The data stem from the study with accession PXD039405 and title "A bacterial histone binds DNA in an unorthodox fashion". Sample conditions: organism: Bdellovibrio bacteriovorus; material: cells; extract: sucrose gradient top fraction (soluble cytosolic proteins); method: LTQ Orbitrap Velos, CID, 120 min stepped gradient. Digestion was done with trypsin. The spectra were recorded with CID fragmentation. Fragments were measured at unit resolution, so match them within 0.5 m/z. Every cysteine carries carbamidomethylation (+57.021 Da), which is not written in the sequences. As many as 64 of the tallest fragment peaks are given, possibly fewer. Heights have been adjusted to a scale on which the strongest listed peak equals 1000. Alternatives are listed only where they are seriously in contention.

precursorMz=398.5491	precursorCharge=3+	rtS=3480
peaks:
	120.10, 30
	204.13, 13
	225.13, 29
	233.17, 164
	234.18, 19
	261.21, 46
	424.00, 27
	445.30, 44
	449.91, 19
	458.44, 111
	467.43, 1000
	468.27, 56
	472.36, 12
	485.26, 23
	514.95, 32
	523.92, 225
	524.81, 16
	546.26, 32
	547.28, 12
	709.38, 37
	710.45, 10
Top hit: FISHYTAGIGK [secure]
Chemical formula: C56H84N14O15; Monoisotopic mass: 1192.6241 Da; Precursor mass error: +1.2 ppm; Intensity explained: 91%
Fragment matches:
204.13  y2
233.17  a2
261.21  b2
424.00  y8(2+)
445.30  y5
458.44  y9-H2O(2+)
467.43  y9(2+)
485.26  b4
514.95  y10-H2O(2+)
523.92  y10(2+)
546.26  y6
547.28  y6 M+1
709.38  y7
710.45  y7 M+1